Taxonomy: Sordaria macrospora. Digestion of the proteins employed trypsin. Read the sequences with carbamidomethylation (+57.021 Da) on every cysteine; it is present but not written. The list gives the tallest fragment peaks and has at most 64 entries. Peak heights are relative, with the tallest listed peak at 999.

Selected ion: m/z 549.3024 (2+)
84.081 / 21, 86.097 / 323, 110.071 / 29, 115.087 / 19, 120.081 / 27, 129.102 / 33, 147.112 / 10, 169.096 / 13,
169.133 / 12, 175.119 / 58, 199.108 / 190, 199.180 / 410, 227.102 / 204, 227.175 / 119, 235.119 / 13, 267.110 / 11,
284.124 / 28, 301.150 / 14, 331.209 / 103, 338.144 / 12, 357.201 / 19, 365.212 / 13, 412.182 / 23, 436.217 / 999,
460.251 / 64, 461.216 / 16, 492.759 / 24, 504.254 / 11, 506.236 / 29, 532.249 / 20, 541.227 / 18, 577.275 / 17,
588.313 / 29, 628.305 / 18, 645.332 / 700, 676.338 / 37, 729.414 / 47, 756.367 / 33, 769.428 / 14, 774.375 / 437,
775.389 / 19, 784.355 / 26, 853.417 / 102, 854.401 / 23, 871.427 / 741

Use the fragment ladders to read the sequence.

The precursor ion (m/z 549.3024, charge 2+) has a neutral mass of 1096.590 Da.

y series, reading in from the C-terminus, initial value water plus a proton (19.018):
y1 175.119: +156.101 = R
y 331.209: +156.090 = perhaps R, or G + V (order unknown)
y 460.251: +129.042 = E
y 588.313: +128.062 = Q
y 645.332: +57.019 = G
y 774.375: +129.043 = E
y 871.427: +97.052 = P
Whole peptide (MH+) minus the last y ion: 226.17 = perhaps L/I + L/I

So far the sequence reads <226.17>PEGQE<156.090>R, with masses in place of the unread parts.

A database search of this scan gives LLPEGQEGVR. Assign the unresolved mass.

LL accounts for the 226.17 gap (calc. 226.168).
GV accounts for the 156.090 gap (calc. 156.090).
Whole peptide: calculated 1096.588 Da, measured 1096.590.

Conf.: 99%
Assignments:
- L/I immonium, 86.097
- y1, 175.119
- int. PE-CO, 199.108
- a2, 199.180
- int. PE, 227.102
- b2, 227.175
- int. PEG, 284.124
- y3, 331.209
- int. PEGQ, 412.182
- y8²⁺, 436.217
- y4, 460.251
- y9²⁺, 492.759
- int. PEGQE, 541.227
- y5, 588.313
- y6-NH3, 628.305
- y6, 645.332
- y7-H2O, 756.367
- y7, 774.375
- y8-H2O, 853.417
- y8-NH3, 854.401
- y8, 871.427